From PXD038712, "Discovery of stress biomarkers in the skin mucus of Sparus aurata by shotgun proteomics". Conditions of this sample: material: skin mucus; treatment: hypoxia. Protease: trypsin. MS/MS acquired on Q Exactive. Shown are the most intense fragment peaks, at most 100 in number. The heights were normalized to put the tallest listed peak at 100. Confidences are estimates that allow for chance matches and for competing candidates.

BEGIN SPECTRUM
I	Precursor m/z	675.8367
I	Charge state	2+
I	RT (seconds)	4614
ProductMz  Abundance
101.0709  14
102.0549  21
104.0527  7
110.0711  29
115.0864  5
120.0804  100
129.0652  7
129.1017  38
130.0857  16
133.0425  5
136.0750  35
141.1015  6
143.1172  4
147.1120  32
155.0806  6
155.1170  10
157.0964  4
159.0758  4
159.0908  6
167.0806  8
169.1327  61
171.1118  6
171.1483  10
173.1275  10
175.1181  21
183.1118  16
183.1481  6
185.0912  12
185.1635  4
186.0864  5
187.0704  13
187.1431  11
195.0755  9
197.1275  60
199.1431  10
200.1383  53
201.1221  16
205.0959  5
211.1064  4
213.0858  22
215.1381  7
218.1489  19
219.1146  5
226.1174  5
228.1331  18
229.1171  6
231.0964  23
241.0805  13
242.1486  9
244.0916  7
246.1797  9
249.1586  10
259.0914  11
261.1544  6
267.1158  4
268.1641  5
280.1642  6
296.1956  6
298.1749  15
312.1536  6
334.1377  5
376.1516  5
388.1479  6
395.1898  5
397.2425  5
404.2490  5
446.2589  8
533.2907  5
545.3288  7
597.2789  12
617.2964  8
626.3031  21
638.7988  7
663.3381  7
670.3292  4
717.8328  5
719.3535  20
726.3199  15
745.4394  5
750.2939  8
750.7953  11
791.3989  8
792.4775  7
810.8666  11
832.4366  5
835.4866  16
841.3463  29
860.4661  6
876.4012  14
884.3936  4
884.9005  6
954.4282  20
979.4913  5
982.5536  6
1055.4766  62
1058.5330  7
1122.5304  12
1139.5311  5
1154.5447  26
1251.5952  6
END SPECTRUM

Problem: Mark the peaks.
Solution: imm E 102.0549 | imm C(cam) 133.0425 | imm Y 136.0750 | a(2) 169.1327 | y(1) 175.1181 | b(2) 197.1275 | int. PVT-H2O 280.1642 | b(3) 296.1956 | int. PVT 298.1749 | b(4) 397.2425 | y(4) 597.2789 | y(10)-H2O^2+ 617.2964 | y(10)^2+ 626.3031 | y(5) 726.3199 | y(6) 841.3463 | y(7) 954.4282 | y(8) 1055.4766 | y(9) 1154.5447 | y(10) 1251.5952

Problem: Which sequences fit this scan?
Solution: VPVTLDEYC(cam)VR (near certain, 99%)